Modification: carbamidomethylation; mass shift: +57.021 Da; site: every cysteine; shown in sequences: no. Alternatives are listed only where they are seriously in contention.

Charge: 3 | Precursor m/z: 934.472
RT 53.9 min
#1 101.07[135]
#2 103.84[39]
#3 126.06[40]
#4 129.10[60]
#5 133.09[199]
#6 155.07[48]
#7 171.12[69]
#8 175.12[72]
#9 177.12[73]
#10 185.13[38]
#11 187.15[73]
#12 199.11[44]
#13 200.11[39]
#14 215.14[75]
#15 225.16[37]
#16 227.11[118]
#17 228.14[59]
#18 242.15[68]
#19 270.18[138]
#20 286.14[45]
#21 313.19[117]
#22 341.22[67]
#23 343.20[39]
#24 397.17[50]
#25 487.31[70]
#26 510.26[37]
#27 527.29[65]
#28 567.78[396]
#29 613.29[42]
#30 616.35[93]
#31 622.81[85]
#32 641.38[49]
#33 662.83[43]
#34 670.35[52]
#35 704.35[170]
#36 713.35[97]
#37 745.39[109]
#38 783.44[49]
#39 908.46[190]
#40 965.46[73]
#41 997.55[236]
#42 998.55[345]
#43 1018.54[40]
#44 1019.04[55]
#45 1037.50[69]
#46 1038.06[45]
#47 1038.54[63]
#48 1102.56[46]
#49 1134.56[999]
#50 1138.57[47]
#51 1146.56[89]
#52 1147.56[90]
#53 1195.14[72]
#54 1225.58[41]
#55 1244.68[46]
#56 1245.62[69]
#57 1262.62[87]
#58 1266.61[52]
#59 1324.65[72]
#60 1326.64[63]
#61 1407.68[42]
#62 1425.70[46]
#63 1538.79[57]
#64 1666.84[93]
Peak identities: Imm-Q = 101.07 | b2 = 171.12 | y1 = 175.12 | TL-CO internal = 187.15 | PE-CO internal = 199.11 | AQ internal = 200.11 | TL internal = 215.14 | PE internal = 227.11 | GVA internal = 228.14 | LQ internal = 242.15 | b3 = 270.18 | AQI internal = 313.19 | b4 = 341.22 | TLQ internal = 343.20 | y4 = 487.31 | b6 = 527.29 | y9(2+) = 567.78 | b11(2+) = 613.29 | y5 = 616.35 | y10-H2O(2+) = 622.81 | b12(2+) = 662.83 | b13-H2O(2+) = 704.35 | b13(2+) = 713.35 | y6 = 745.39 | y7 = 908.46 | b9 = 965.46 | y8 = 1037.50 | y9 = 1134.56 | b11 = 1225.58 | y10 = 1262.62 | b12 = 1324.65 | b13-H2O = 1407.68 | b13 = 1425.70 | b14 = 1538.79 | b15 = 1666.84
Peptide call: LGVAGEWDHPYVTLQPEYEEAQIR selected as M+1
Conf.: 90%
Modifications: none
Bond coverage: 16 of 23

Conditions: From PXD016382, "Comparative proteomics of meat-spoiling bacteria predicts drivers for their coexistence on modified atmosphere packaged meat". Conditions of this sample: material: bacterial cells; medium: meat simulation medium; time: exponential growth phase. Enzyme: trypsin. Fragmentation by HCD; spectra measured on Q Exactive HF-X.